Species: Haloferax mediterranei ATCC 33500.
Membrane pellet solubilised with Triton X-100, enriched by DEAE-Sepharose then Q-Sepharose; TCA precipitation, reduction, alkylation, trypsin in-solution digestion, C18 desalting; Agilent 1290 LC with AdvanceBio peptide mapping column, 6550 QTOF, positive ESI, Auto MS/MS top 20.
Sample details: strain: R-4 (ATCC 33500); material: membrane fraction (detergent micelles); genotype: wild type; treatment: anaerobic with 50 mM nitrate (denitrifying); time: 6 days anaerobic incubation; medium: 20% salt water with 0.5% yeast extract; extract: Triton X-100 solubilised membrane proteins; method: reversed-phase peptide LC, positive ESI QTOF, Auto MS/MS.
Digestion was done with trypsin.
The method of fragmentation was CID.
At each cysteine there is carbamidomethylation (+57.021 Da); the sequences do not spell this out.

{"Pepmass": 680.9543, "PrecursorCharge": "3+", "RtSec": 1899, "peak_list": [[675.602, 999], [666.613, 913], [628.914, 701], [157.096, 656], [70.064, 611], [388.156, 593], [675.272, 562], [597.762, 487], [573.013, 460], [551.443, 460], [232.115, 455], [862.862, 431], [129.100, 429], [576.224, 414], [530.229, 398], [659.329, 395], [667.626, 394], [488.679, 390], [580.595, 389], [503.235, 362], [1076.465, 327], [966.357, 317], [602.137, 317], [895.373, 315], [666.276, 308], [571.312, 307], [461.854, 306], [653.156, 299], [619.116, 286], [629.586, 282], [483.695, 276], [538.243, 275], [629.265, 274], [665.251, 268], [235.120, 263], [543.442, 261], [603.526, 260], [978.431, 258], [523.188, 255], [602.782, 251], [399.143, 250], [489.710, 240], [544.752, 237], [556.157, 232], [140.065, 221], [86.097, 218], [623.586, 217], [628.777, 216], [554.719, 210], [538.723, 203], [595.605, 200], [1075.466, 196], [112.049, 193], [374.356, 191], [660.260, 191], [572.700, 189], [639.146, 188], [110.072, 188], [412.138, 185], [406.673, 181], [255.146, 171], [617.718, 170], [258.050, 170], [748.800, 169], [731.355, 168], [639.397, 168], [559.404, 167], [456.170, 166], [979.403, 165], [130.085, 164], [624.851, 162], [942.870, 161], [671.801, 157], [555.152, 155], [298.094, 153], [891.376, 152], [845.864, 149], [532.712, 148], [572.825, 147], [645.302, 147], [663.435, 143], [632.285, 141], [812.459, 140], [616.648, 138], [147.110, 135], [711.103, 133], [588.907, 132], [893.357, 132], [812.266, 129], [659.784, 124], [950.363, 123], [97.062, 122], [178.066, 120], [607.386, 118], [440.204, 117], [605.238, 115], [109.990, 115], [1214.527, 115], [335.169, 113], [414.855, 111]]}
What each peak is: 70.064 is imm P, 86.097 is imm L/I, 110.072 is imm H, 129.100 is a1, 157.096 is b1, 255.146 is y2-NH3, 399.143 is internal HCT, 412.138 is internal CNH, 483.695 is b7++, 489.710 is y8++, 503.235 is y4, 538.243 is y9++, 597.762 is y10-H2O++, 628.914 is y15+++, 632.285 is y5, 675.272 is precursor-NH3+++, 675.602 is precursor-NH3+++ isotope, 731.355 is y6, 812.266 is b6-NH3, 862.862 is y14++, 891.376 is y7, 942.870 is y15++, 966.357 is b7, 978.431 is y8, 1075.466 is y9
Peptide: [Carbamyl]-ICNHCTHPSCVEACPR
Estimated probability: 0.80
Lower-ranked matches: none close
Precursor neutral mass: 2039.841 Da